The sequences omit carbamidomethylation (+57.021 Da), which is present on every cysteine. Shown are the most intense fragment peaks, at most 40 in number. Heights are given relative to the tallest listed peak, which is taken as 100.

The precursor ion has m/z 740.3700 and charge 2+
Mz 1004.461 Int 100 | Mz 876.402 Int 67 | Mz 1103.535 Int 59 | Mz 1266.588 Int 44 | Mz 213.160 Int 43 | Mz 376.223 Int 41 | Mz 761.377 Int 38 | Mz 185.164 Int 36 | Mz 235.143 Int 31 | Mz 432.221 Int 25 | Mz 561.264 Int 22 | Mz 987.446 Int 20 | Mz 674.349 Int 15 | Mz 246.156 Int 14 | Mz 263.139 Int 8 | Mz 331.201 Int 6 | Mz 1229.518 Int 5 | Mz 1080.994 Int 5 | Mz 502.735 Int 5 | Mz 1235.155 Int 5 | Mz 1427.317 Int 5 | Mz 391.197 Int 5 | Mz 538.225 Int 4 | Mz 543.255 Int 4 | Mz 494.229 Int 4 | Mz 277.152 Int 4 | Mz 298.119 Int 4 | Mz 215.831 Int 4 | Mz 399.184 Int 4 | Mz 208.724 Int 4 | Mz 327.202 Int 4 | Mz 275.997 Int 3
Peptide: VLYVQDSLEGEAR with an M+1 precursor, probability 0.90
PTMs: none; Formula: C64H103N17O23; Calculated mass: 1477.7413 Da; Share of listed intensity explained: 92%; Bonds covered: 9 of 12; From protein: Prolyl endopeptidase (PREP, P48147); Protein positions: 99-111; Stretches of unproven order: V1-L2, G10-E11, A12-R13
Ion assignments:
246.156: y2
432.221: y4
561.264: y5
674.349: y6
761.377: y7
876.402: y8
1004.461: y9
502.735: y9++
1103.535: y10
1266.588: y11
213.160: b2
376.223: b3
543.255: y5-H2O
987.446: y9-NH3
494.229: y9-NH3++
185.164: a2
235.143: YV-CO internal
263.139: YV internal
277.152: LY internal
391.197: YVQ internal

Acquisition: Sample: Homo sapiens. The sample: material: exosomes (extracellular vesicles) from AML blasts; clinical group: acute myeloid leukemia; method: LC-MS/MS, Q Exactive. The peptides result from digestion with trypsin. Fragmentation used: HCD.